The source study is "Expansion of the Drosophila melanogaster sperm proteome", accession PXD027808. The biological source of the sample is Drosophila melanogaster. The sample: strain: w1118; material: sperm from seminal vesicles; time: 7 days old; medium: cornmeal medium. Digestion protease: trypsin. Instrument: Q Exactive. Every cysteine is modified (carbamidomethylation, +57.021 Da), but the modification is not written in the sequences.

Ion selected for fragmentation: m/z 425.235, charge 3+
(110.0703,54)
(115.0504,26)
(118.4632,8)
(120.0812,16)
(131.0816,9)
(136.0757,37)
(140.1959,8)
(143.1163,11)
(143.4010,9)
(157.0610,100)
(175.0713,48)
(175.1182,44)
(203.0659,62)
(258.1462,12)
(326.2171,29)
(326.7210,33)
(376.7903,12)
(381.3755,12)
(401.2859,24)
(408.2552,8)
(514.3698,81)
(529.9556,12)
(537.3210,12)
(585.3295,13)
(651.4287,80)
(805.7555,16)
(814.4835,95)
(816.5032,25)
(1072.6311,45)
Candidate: SDSGIYHLLLR
Confidence: 99%
Modifications: none; Monoisotopic mass: 1272.6826 Da; Share of listed intensity explained: 60%; Bonds covered: 6 of 10; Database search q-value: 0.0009; Taxon: Drosophila melanogaster; Order not fixed by the main ion series: S1-D2, S3-I5
Ion assignments: y6 = 814.4835; y4 = 514.3698; y5 = 651.4287; b2 = 203.0659; immonium H = 110.0703; a2 = 175.0713; y1 = 175.1182; immonium Y = 136.0757; y5^2+ = 326.2171; y3 = 401.2859; int. SGI = 258.1462